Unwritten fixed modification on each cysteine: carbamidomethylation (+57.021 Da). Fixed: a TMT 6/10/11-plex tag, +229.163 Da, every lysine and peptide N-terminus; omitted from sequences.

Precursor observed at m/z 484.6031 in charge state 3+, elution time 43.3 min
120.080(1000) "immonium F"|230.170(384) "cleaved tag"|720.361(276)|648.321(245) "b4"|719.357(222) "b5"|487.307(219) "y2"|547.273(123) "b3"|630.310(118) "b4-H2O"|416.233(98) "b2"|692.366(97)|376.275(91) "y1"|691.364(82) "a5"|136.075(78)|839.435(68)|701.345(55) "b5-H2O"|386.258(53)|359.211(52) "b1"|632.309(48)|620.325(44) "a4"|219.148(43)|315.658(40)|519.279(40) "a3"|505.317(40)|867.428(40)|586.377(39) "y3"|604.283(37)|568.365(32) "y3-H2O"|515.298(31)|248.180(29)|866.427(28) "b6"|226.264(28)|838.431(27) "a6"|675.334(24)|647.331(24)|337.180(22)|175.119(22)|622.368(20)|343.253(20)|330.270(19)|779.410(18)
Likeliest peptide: EGMTAFVE[-18.0106]K
Conf.: 75%
Precursor neutral mass: 1450.787 Da

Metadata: Organism(s): Homo sapiens. Sample conditions: strain: SaOS-2; material: osteosarcoma cells; tmt mix: MST4 overexpression and empty vector control, three replicates each. Digestion protease: trypsin. Tandem mass spectra were obtained on Orbitrap Fusion by means of HCD fragmentation.